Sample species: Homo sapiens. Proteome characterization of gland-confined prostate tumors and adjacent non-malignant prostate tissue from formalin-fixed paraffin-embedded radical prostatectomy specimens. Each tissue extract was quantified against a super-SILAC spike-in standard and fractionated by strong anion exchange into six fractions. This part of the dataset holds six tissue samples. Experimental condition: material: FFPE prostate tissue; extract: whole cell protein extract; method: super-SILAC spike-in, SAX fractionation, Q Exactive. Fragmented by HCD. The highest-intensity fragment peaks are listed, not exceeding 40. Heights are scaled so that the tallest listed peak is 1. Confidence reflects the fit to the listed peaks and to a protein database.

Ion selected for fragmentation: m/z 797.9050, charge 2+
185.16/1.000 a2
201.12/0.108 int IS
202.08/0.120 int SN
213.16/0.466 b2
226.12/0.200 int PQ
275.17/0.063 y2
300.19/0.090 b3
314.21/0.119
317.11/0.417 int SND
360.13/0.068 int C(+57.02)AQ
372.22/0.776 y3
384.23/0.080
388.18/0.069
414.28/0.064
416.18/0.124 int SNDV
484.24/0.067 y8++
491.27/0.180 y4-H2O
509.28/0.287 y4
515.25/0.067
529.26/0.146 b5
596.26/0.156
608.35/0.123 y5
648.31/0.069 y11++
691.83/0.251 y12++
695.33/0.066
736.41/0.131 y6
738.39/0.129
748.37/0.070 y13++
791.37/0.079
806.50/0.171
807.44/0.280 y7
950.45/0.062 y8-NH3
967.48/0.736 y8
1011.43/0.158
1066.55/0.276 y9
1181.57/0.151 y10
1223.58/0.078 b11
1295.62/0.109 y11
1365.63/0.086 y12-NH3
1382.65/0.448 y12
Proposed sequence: VISNDVC(+57.02)AQVHPQK, 99%
PTMs: carbamidomethylation on C7 | Precursor error: +1.3 ppm | Share of listed intensity explained: 86% | Bond coverage: 12 of 13 | Protein match: Prostate-specific antigen (KLK3, P07288) | Protein positions: 178-191 | Taxon: Homo sapiens | Neutral mass: 1593.795 Da